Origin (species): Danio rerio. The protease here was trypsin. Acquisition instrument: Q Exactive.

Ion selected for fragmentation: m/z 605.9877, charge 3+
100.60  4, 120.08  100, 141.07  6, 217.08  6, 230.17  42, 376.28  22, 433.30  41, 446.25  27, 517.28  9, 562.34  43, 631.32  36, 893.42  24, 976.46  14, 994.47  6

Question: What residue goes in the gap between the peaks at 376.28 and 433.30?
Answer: Gap of 57.02 observed, consistent with residue mass 57.02 for glycine (G).

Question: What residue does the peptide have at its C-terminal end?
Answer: Lysine, symbol K.

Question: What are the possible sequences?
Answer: (+229.16)-TDANFDTFIEGK(+229.16) (near certain)

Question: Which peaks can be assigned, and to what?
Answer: 120.08 = imm. F; 562.34 = y3+; 230.17 = whole tag; 433.30 = y2+; 631.32 = b4+; 446.25 = b2+; 893.42 = b6+; 376.28 = y1+; 976.46 = b7-H2O+; 517.28 = b3+; 994.47 = b7+; 217.08 = internal DT

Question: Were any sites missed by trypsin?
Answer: Missed cleavages: none.

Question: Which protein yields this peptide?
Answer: Protein disulfide-isomerase A4 (pdia4, Q1ECX9), residues 65 to 76.

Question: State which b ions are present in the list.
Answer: b2, b3, b4, b6 and b7.